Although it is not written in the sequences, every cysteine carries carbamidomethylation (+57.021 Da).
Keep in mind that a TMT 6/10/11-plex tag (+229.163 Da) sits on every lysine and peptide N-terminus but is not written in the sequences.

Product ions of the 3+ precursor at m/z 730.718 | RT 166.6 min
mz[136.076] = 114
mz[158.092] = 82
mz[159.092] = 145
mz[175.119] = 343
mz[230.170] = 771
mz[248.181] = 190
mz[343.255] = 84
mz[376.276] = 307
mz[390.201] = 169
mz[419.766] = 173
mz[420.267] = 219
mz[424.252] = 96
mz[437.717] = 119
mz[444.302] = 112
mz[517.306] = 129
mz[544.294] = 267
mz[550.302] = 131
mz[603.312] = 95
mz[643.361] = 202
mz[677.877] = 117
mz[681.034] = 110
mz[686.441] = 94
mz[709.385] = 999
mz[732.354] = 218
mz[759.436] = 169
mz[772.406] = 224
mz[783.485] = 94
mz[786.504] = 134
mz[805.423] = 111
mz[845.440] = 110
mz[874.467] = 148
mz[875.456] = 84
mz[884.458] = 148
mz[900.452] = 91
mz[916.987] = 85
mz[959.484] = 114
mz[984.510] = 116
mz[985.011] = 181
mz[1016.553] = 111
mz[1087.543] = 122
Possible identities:
#1 ANEVEQM(+15.99)IRDLEASIAR	near certain, 99%
Monoisotopic mass: 2189.1313 Da | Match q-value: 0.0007 | Source protein: Cytoplasmic dynein 1 heavy chain 1 (DYNC1H1, Q14204) | Residues: 3430-3446 | Order not shown by the fragments: A1-E3, Q6-R9, L11-E12, A13-A16
Peak annotations: y1-NH3 = 158.092, y1 = 175.119, cleaved tag = 230.170, y5 = 517.306, b3 = 544.294, b4 = 643.361, prec-CH4SO³⁺ = 709.385, y7 = 759.436, b5 = 772.406, y8 = 874.467

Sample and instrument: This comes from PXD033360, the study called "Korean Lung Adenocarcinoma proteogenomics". Sampled organism(s): Homo sapiens. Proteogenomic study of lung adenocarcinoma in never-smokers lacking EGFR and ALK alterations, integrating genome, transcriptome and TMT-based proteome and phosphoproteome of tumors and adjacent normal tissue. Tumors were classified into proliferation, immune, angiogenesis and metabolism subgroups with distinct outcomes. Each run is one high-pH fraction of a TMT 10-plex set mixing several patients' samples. The sample: material: lung tissue; clinical group: never-smoker lung adenocarcinoma without EGFR or ALK alteration; extract: tryptic peptides, high-pH reversed-phase fraction, global proteome; fraction: 1. Proteolysis: trypsin. Instrument and fragmentation method: Q Exactive, HCD.